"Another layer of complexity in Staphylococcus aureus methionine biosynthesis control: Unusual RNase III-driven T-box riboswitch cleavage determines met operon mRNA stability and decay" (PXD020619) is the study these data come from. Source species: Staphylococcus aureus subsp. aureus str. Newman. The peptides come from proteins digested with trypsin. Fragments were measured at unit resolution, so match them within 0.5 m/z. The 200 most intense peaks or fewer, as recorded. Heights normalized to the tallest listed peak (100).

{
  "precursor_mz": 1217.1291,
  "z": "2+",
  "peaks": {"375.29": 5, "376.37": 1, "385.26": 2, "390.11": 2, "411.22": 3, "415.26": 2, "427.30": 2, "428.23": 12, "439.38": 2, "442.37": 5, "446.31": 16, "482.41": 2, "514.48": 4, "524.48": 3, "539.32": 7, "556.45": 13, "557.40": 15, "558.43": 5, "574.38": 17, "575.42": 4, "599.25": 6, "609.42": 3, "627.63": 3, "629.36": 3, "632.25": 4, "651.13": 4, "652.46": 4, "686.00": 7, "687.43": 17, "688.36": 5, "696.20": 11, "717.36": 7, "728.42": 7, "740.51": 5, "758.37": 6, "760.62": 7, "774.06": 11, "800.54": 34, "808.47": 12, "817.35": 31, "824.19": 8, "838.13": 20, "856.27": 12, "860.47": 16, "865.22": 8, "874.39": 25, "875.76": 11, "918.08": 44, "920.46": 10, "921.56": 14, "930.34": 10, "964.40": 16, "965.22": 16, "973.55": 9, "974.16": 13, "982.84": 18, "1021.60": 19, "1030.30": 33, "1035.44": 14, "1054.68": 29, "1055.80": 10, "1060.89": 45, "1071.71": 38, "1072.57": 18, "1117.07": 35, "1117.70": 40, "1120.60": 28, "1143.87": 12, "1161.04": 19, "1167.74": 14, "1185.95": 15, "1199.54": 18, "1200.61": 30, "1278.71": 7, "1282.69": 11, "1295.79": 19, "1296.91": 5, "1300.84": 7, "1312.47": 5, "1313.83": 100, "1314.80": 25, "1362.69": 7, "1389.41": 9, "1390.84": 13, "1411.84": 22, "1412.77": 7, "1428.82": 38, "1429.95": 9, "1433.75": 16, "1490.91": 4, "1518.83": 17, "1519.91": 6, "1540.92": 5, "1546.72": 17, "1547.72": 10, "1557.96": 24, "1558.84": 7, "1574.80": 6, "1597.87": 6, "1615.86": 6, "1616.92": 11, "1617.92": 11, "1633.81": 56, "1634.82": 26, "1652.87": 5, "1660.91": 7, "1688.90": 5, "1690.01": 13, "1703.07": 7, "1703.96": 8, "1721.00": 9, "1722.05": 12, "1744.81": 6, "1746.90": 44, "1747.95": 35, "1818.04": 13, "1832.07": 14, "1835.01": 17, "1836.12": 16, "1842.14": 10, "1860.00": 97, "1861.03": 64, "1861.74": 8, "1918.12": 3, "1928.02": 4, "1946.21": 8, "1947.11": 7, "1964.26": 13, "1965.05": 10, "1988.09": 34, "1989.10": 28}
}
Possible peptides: {"LSLGVENYEDIERDIIQALDK": "very high"}
Mods: none | Monoisotopic mass: 2432.2435 Da | Share of listed intensity explained: 61% | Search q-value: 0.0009 | Source protein: homocysteine desulfhydrase (NWMN_0351, A0A0H3KEB2) | Species: Staphylococcus aureus | Measured neutral mass: 2432.244 Da | Stretches of unproven order: L1-S2, G4-E6, L19-K21
Fragment assignments: 375.29 y(3), 376.37 y(3) isotope, 428.23 y(4)-H2O, 442.37 a(5), 446.31 y(4), 556.45 y(5)-H2O, 557.40 y(5)-NH3, 558.43 y(5)-NH3 isotope, 574.38 y(5), 575.42 y(5) isotope, 599.25 b(6), 687.43 y(6), 688.36 y(6) isotope, 800.54 y(7), 817.35 b(14)++, 918.08 y(15)++, 1030.30 b(18)++, 1054.68 y(9)-NH3, 1055.80 y(9)-NH3 isotope, 1060.89 y(18)++, 1071.71 y(9), 1072.57 y(9) isotope, 1117.07 y(19)++, 1120.60 b(10), 1200.61 y(10), 1295.79 y(11)-H2O, 1296.91 y(11)-H2O isotope, 1313.83 y(11), 1314.80 y(11) isotope, 1362.69 b(12), 1411.84 y(12)-NH3, 1412.77 y(12)-NH3 isotope, 1428.82 y(12), 1429.95 y(12) isotope, 1518.83 b(13), 1519.91 b(13) isotope, 1540.92 y(13)-NH3, 1557.96 y(13), 1558.84 y(13) isotope, 1615.86 b(14)-H2O, 1633.81 b(14), 1634.82 b(14) isotope, 1721.00 y(14), 1746.90 b(15), 1747.95 b(15) isotope, 1835.01 y(15), 1836.12 y(15) isotope, 1860.00 b(16), 1861.03 b(16) isotope, 1988.09 b(17), 1989.10 b(17) isotope